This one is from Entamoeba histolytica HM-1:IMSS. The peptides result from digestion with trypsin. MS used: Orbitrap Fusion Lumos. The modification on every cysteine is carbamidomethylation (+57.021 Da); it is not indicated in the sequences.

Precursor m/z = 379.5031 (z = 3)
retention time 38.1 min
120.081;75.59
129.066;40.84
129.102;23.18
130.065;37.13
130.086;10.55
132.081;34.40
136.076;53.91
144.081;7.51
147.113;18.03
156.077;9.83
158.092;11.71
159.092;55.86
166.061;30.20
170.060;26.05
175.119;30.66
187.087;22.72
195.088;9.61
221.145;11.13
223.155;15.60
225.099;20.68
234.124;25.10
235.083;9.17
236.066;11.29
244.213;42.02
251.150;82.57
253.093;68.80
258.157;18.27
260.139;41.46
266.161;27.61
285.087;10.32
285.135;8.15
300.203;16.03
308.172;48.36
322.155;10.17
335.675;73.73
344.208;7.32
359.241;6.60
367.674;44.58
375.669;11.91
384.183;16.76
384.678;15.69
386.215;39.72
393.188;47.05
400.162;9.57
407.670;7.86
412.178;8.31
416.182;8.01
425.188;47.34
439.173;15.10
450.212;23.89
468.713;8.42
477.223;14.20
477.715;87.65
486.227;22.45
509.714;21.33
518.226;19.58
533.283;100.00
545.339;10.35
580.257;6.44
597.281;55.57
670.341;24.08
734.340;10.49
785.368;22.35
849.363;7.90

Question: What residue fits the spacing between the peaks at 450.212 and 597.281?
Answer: The residue matching the gap of 147.069 is phenylalanine (F), residue mass 147.068.

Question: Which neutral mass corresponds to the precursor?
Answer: The neutral mass is 1135.487 Da, from (m/z − 1.00728) × 3.

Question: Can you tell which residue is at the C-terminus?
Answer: Residue: arginine (R).

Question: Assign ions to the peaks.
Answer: Imm-F = 120.081, y1-NH3 = 158.092, Imm-W = 159.092, y1 = 175.119, y2-CH4SO = 258.157, a2 = 260.139, y2 = 322.155, y5-CH4SO^2 = 335.675, y5^2 = 367.674, y3-CH4SO = 386.215, y6-CH4SO^2 = 393.188, internal DHF = 400.162, y6-H2O^2 = 416.182, y6^2 = 425.188, internal WDH = 439.173, y3 = 450.212, y7-CH4SO^2 = 486.227, y7-NH3^2 = 509.714, y7^2 = 518.226, y4-CH4SO = 533.283, y4-NH3 = 580.257, y4 = 597.281, y5-CH4SO = 670.341, y5 = 734.340, y6-CH4SO = 785.368, y6 = 849.363

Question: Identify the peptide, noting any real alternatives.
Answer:
1. TWDHFQM[+15.9949]R - 98%

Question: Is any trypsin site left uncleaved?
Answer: No site was missed.

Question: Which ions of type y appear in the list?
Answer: y1, y2, y3, y4, y5, y6 and y7.

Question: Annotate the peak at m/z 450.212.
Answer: The ion at m/z 450.212 is y3, corresponding to the last 3 residues (QMR), charge 1+.

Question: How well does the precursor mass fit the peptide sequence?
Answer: The deviation from the calculated m/z of 379.5029 is +0.5 ppm.